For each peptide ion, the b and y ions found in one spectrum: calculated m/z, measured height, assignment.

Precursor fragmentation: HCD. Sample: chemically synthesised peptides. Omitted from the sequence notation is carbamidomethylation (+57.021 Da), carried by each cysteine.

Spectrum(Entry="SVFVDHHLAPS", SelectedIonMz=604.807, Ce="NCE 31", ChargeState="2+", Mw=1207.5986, msms={203.10: (999, "y2"), 1006.51: (240, "b9"), 187.11: (140, "b2"), 274.14: (120, "y3"), 822.39: (110, "b7"), 935.47: (90, "b8"), 503.76: (80, "b9++"), 334.18: (70, "b3"), 511.76: (70, "y9++"), 1022.51: (70, "y9"), 468.24: (50, "b8++"), 776.37: (40, "y7"), 875.44: (40, "y8"), 661.34: (30, "y6"), 685.33: (30, "b6"), 106.05: (20, "y1"), 411.70: (20, "b7++"), 524.28: (20, "y5"), 552.29: (20, "b10++"), 561.29: (20, "y10++"), 548.27: (10, "b5")})

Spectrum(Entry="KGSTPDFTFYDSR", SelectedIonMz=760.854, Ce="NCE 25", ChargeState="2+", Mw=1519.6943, msms={262.15: (999, "y2"), 1259.56: (679, "b11"), 1147.51: (559, "y9"), 935.43: (180, "y7"), 586.28: (140, "b6"), 1392.61: (140, "y12"), 374.20: (110, "b4"), 788.36: (70, "y6"), 175.12: (30, "y1"), 574.26: (30, "y9++"), 687.31: (30, "y5"), 1248.55: (30, "y10"), 186.12: (20, "b2"), 273.16: (20, "b3"), 540.24: (20, "y4"), 673.80: (20, "b12++"), 733.35: (20, "b7"), 834.40: (20, "b8"), 1335.59: (20, "y11")})

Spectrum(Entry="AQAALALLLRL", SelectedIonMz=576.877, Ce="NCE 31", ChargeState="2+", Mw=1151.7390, msms={953.65: (999, "y9"), 200.10: (819, "b2"), 698.49: (679, "y6"), 811.58: (509, "y7"), 271.14: (490, "b3"), 882.61: (430, "y8"), 627.46: (320, "y5"), 514.37: (220, "y4"), 342.18: (210, "b4"), 401.29: (150, "y3"), 288.20: (110, "y2"), 455.26: (90, "b5"), 132.10: (40, "y1"), 526.30: (40, "b6"), 639.38: (30, "b7"), 752.47: (30, "b8"), 511.33: (20, "b10++")})

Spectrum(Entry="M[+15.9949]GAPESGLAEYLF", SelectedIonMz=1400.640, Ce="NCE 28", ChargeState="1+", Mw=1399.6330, msms={1125.55: (999, "y10"), 1122.48: (609, "b11"), 959.41: (549, "b10"), 759.33: (480, "b8"), 830.37: (400, "b9"), 1235.56: (400, "b12"), 205.06: (190, "b2"), 276.10: (170, "b3"), 646.25: (150, "b7"), 502.20: (120, "b5"), 899.45: (110, "y8"), 589.23: (100, "b6"), 1196.58: (90, "y11")})

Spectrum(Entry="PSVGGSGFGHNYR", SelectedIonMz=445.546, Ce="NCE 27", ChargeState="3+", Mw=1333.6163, msms={526.24: (999, "y10++"), 619.29: (599, "y12++"), 575.77: (549, "y11++"), 646.31: (310, "y5"), 1051.47: (300, "y10"), 185.09: (270, "b2"), 452.23: (180, "y3"), 497.73: (170, "y9++"), 589.28: (130, "y4"), 469.22: (120, "y8++"), 850.40: (110, "y7"), 793.37: (90, "y6"), 295.15: (80, "y4++"), 323.66: (80, "y5++"), 425.70: (80, "y7++"), 397.19: (60, "y6++"), 937.43: (60, "y8"), 175.12: (50, "y1"), 338.18: (50, "y2"), 994.45: (50, "y9"), 542.26: (30, "b7"), 284.16: (20, "b3"), 442.21: (20, "b10++")})

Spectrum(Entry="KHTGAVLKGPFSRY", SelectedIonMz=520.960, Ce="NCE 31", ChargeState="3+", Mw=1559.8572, msms={726.36: (999, "y6"), 648.36: (500, "y12++"), 716.89: (420, "y13++"), 669.34: (330, "y5"), 182.08: (270, "y1"), 707.42: (250, "b7"), 427.73: (220, "y7++"), 335.17: (210, "y5++"), 854.45: (210, "y7"), 594.34: (160, "b6"), 597.84: (150, "y11++"), 266.16: (140, "b2"), 363.68: (140, "y6++"), 572.28: (140, "y4"), 425.21: (80, "y3"), 967.54: (70, "y8"), 484.27: (60, "y8++"), 446.77: (50, "b9++"), 495.27: (50, "b5"), 418.26: (40, "b8++"), 569.32: (30, "y10++"), 835.51: (30, "b8"), 297.67: (20, "b6++"), 338.18: (20, "y2"), 354.21: (20, "b7++"), 533.81: (20, "y9++"), 892.54: (20, "b9"), 1194.66: (20, "y11"), 367.21: (10, "b3")})

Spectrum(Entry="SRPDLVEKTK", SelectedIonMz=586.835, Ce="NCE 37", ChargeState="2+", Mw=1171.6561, msms={925.51: (999, "b8"), 797.42: (939, "b7"), 456.22: (739, "b4"), 147.11: (729, "y1"), 248.16: (689, "y2"), 569.30: (519, "b5"), 668.37: (500, "b6"), 513.78: (340, "b9++"), 244.14: (330, "b2"), 376.26: (200, "y3"), 929.53: (170, "y8"), 505.30: (110, "y4"), 1026.56: (80, "b9"), 717.45: (70, "y6")})

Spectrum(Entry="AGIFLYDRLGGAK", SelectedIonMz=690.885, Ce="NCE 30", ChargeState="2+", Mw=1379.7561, msms={879.47: (999, "y8"), 570.31: (859, "y10++"), 242.15: (649, "b3"), 992.55: (639, "y9"), 1139.62: (639, "y10"), 389.22: (360, "b4"), 716.40: (360, "y7"), 626.86: (300, "y11++"), 601.38: (280, "y6"), 147.11: (240, "y1"), 496.78: (200, "y9++"), 655.37: (200, "y12++"), 332.19: (160, "y4"), 502.30: (150, "b5"), 1234.66: (120, "b12"), 936.49: (80, "b8"), 1049.58: (60, "b9"), 1106.60: (60, "b10"), 1163.62: (60, "b11"), 218.15: (50, "y2"), 275.17: (50, "y3")})

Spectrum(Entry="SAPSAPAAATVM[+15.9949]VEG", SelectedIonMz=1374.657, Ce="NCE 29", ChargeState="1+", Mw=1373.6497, msms={961.47: (999, "y10"), 1216.59: (879, "y13"), 724.36: (380, "b9"), 825.41: (290, "b10"), 1170.58: (280, "b13"), 653.33: (250, "b8"), 1071.51: (240, "b12"), 451.19: (180, "y4"), 924.48: (170, "b11"), 414.20: (150, "b5"), 1032.50: (150, "y11"), 550.25: (130, "y5"), 793.38: (120, "y8"), 256.13: (100, "b3"), 1299.62: (100, "b14"), 722.34: (90, "y7")})

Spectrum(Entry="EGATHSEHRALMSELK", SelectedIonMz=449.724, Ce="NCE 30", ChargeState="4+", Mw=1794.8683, msms={260.20: (999, "y2"), 147.11: (773, "y1"), 476.27: (654, "y4"), 650.84: (547, "y11++"), 556.28: (500, "y15+++"), 542.80: (428, "y9++"), 479.91: (404, "y12+++"), 513.60: (309, "y13+++"), 607.31: (297, "y5"), 704.33: (226, "b13++"), 537.28: (178, "y14+++"), 719.37: (119, "y12++"), 825.39: (95, "b15++"), 389.24: (71, "y3"), 434.23: (48, "y11+++"), 362.20: (36, "y9+++"), 187.07: (24, "b2"), 238.64: (24, "y4++")})